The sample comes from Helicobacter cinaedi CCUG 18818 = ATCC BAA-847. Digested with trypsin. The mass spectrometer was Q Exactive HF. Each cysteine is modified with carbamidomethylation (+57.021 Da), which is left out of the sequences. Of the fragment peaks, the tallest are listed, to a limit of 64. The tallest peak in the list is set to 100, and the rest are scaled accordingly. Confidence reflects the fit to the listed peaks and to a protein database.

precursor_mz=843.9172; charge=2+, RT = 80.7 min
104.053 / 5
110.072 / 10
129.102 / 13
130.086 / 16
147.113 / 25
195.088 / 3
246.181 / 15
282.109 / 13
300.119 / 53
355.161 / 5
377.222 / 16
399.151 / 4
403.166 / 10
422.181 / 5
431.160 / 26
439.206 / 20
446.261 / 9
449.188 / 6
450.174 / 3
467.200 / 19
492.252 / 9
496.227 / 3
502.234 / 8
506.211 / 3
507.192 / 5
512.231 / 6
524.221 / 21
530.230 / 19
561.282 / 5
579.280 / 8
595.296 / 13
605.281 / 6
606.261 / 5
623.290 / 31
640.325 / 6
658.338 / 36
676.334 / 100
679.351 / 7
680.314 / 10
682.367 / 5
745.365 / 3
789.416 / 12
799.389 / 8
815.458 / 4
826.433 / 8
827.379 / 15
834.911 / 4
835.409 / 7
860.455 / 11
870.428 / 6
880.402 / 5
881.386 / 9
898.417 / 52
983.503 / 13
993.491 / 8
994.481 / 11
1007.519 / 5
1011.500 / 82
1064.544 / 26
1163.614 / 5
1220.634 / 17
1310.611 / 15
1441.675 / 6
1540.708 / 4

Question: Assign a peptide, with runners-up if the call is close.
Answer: TGGNHGVGFAIPSDMVK - 99%

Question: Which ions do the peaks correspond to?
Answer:
m/z 104.053: immonium M
m/z 110.072: immonium H
m/z 129.102: y1-H2O
m/z 130.086: y1-NH3
m/z 147.113: y1
m/z 195.088: int(HG)
m/z 246.181: y2
m/z 282.109: int(PSD-H2O)
m/z 300.119: int(PSD)
m/z 377.222: y3
m/z 431.160: int(PSDM)
m/z 439.206: a5
m/z 449.188: b5-H2O
m/z 450.174: b5-NH3
m/z 467.200: b5
m/z 492.252: y4
m/z 496.227: a6
m/z 506.211: b6-H2O
m/z 507.192: b6-NH3
m/z 524.221: b6
m/z 530.230: int(PSDMV)
m/z 579.280: y5
m/z 595.296: a7
m/z 605.281: b7-H2O
m/z 606.261: b7-NH3
m/z 623.290: b7
m/z 676.334: y6
m/z 679.351: y13²⁺
m/z 680.314: b8
m/z 789.416: y7
m/z 799.389: a9
m/z 827.379: b9
m/z 834.911: precursor-H2O²⁺
m/z 835.409: precursor-NH3²⁺
m/z 860.455: y8
m/z 880.402: b10-H2O
m/z 881.386: b10-NH3
m/z 898.417: b10
m/z 983.503: a11
m/z 993.491: b11-H2O
m/z 994.481: b11-NH3
m/z 1007.519: y9
m/z 1011.500: b11
m/z 1064.544: y10
m/z 1163.614: y11
m/z 1220.634: y12
m/z 1310.611: b14
m/z 1540.708: b16